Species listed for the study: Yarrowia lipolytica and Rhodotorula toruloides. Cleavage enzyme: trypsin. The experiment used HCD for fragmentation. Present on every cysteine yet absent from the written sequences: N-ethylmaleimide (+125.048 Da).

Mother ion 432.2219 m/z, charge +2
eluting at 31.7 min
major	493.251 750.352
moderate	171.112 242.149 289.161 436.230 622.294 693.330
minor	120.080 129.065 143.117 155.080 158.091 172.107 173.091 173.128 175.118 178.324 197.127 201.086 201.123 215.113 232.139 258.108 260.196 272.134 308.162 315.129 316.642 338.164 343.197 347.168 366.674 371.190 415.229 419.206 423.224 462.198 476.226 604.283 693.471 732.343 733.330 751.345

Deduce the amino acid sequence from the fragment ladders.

Charge 2+ and m/z 432.2219 put the neutral mass of the precursor at 862.429 Da.

y ladder, read from the C-terminal end, beginning with water plus a proton (19.018):
y1 175.118: +156.100 = R
y2 232.139: +57.021 = G
y3 289.161: +57.022 = G
y4 436.230: +147.069 = F
y5 493.251: +57.021 = G
y6 622.294: +129.043 = E
y7 693.330: +71.036 = A
y8 750.352: +57.022 = G
Last y ion to whole peptide (MH+): 113.08 = L/I

Reading from the N-terminal end, the b series starts at a proton (1.007):
b2 171.112: +170.105 = maybe A + V, or G + L/I; order not shown
b3 242.149: +71.037 = A
b4 371.190: +129.041 = E

The spectrum matches LGAEGFGGR, whose calculated mass is 862.430 Da. The mass differences alone cannot distinguish L from I.

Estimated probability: 99%
Annotated peaks:
175.12  y1
232.14  y2
289.16  y3
436.23  y4
493.25  y5
622.29  y6
693.33  y7
347.17  y7^2+
750.35  y8
171.11  b2
242.15  b3
371.19  b4
158.09  y1-NH3
215.11  y2-NH3
272.13  y3-NH3
419.21  y4-NH3
476.23  y5-NH3
604.28  y6-H2O
338.16  y7-H2O^2+
732.34  y8-H2O
733.33  y8-NH3
366.67  y8-H2O^2+
143.12  a2
343.20  a4
129.07  GA internal
173.09  AE-CO internal
201.09  AE internal
258.11  GAE internal
315.13  GAEG internal
120.08  immonium F